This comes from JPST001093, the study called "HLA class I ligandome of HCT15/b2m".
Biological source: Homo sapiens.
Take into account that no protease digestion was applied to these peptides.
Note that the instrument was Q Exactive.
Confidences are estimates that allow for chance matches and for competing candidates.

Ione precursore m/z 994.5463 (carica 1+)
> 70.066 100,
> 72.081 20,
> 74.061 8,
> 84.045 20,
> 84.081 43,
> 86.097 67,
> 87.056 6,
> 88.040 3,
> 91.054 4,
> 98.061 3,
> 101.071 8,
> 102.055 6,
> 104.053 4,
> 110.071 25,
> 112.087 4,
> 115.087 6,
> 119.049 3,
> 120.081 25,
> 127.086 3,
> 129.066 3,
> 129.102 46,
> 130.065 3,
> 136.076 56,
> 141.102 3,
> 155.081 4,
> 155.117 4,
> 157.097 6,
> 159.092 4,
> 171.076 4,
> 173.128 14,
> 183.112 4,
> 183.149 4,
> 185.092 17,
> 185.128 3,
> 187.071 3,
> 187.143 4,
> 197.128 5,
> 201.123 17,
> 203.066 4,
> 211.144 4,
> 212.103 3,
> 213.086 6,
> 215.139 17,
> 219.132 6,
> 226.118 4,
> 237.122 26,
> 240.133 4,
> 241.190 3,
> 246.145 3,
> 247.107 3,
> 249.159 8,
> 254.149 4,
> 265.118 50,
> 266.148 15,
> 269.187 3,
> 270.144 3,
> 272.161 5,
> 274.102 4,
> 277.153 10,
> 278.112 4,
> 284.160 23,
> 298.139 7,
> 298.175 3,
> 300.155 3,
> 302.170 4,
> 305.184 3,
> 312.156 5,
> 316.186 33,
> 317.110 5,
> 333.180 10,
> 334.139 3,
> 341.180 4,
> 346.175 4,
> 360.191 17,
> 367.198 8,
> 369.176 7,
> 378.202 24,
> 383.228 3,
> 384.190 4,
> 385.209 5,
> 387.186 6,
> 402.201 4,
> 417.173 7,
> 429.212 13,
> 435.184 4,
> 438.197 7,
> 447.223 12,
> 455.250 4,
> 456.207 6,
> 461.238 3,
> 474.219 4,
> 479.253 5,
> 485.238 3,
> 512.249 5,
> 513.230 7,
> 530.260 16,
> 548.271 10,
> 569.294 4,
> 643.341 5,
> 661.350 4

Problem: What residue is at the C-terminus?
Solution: L/I, leucine or isoleucine.

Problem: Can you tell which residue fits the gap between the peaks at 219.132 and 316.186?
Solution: Delta = 97.054; match: proline (P) (residue mass 97.053).

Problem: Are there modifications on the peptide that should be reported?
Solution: Negative.

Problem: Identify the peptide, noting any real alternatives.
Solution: TYLTSIPSL (99%)

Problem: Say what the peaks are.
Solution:
| m/z | ion |
|---|---|
| 219.132 | y2 +SL |
| 316.186 | y3 +P |
| 265.118 | b2 +TY |
| 378.202 | b3 +L |
| 479.253 | b4 +T |
| 201.123 | y2-18 |
| 298.175 | y3-18 |
| 461.238 | b4-18 |
| 548.271 | b5-18 |
| 661.350 | b6-18 |
| 74.061 | a1 |
| 237.122 | a2 |
| 284.160 | internal-LTS-18 |
| 302.170 | internal-LTS |
| 385.209 | internal-SIPS |
| 70.066 | immonium P |
| 86.097 | immonium L/I |
| 136.076 | immonium Y |

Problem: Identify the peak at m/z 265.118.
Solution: m/z 265.118: b2, the first 2 residues (TY), charge 1+.